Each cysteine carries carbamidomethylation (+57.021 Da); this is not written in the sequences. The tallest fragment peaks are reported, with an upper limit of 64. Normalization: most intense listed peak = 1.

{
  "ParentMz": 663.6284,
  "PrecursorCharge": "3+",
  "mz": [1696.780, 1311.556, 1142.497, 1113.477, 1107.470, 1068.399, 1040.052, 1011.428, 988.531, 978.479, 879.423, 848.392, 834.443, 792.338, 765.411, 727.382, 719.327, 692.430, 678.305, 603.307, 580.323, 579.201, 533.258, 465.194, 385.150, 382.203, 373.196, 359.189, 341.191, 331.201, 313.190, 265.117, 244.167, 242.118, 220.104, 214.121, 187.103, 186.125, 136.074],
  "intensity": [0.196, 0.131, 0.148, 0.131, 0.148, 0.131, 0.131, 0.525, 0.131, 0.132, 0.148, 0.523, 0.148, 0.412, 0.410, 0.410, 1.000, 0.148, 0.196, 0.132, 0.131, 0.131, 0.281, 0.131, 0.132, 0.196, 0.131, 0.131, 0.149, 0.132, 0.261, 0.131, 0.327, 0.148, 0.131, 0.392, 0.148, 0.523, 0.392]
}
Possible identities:
* NVSVYDGGWYEWSSDPK (99%)
Elemental formula: C91H121N21O30
Precursor error: +2.3 ppm
Intensity explained: 55%
Cleavages seen: 9 of 16
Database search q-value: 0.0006
Residues whose order the peaks leave open: N1-V2, S3-D6, P16-K17
Interpreted peaks: Y immonium (136.074), a2 (186.125), b2 (214.121), y2 (244.167), y3 (359.189), b4-H2O (382.203), int(SVYD) (465.194), y5 (533.258), b6 (678.305), y6 (719.327), b8 (792.338), y7 (848.392), y8 (1011.428), y11 (1311.556)

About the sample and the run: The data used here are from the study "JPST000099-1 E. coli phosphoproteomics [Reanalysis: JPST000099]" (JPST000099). The sample material stems from Escherichia coli. Sample conditions: extract: phosphopeptide enrichment. The proteins underwent trypsin digestion. The instrument used was TripleTOF 5600.